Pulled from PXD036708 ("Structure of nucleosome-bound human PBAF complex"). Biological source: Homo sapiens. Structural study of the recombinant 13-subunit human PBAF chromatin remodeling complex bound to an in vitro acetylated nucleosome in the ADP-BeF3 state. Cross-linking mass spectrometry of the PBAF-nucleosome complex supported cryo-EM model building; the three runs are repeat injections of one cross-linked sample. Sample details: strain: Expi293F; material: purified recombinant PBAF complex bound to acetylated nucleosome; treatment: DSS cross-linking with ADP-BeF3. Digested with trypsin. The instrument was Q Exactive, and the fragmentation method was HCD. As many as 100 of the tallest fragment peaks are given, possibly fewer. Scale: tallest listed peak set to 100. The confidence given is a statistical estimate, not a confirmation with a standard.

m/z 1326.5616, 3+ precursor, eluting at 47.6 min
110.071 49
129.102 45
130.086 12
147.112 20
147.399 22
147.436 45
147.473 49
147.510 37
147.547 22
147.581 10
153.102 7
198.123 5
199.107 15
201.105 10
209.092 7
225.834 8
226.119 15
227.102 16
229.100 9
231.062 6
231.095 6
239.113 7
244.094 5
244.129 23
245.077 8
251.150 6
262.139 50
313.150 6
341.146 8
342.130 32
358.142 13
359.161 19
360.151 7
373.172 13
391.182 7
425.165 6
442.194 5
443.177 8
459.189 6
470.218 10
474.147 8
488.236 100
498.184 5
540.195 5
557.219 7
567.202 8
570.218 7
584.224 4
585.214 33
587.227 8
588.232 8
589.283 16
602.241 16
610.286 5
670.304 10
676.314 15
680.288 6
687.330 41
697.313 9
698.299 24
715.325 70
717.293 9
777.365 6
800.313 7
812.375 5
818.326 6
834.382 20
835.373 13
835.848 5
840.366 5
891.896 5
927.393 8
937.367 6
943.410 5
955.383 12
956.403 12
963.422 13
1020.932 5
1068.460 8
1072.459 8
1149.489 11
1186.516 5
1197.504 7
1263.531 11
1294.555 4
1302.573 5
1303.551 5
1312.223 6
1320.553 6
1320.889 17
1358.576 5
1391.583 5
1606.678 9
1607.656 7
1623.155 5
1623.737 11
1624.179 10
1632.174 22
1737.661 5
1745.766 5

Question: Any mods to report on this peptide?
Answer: No, there is none to report.

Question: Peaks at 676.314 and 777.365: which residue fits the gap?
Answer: The distance between the peaks is 101.051, which fits the residue mass of threonine (T), 101.048.

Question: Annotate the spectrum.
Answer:
| m/z | ion |
|---|---|
| 110.071 | Imm-H |
| 129.102 | y1-H2O |
| 130.086 | y1-NH3 |
| 147.112 | y1 |
| 199.107 | internal TP |
| 201.105 | internal PM-CO |
| 226.119 | b2-H2O |
| 227.102 | b2-NH3 |
| 229.100 | internal PM |
| 231.062 | internal DD |
| 231.095 | internal ET |
| 239.113 | internal TH |
| 244.094 | internal EN |
| 244.129 | b2 |
| 245.077 | internal DE |
| 251.150 | internal HL |
| 262.139 | y2 |
| 341.146 | b3-H2O |
| 342.130 | b3-NH3 |
| 358.142 | internal PME |
| 359.161 | b3 |
| 373.172 | y3-H2O |
| 391.182 | y3 |
| 443.177 | internal TPED |
| 459.189 | internal PMET |
| 470.218 | y4-H2O |
| 474.147 | internal DDEN |
| 488.236 | y4 |
| 584.224 | b5-H2O |
| 585.214 | b5-NH3 |
| 588.232 | internal PMETE |
| 589.283 | y5 |
| 602.241 | b5 |
| 676.314 | y6 |
| 687.330 | a6 |
| 697.313 | b6-H2O |
| 698.299 | b6-NH3 |
| 715.325 | b6 |
| 777.365 | y7 |
| 812.375 | b7 |
| 834.382 | y8 |
| 891.896 | b15^2+ |
| 943.410 | b8 |
| 956.403 | b16^2+ |
| 963.422 | y9 |
| 1020.932 | b17^2+ |
| 1072.459 | b9 |
| 1149.489 | y11 |
| 1186.516 | b20^2+ |
| 1263.531 | y12 |
| 1320.553 | p-H2O^3+ |
| 1320.889 | p-NH3^3+ |
| 1391.583 | y13 |
| 1606.678 | y15 |
| 1623.155 | y29-H2O^2+ |
| 1632.174 | y29^2+ |

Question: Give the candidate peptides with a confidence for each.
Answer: KDDENIPMETEETHLEETTESQQNGEEGTSTPEDK
Est. probability: 99%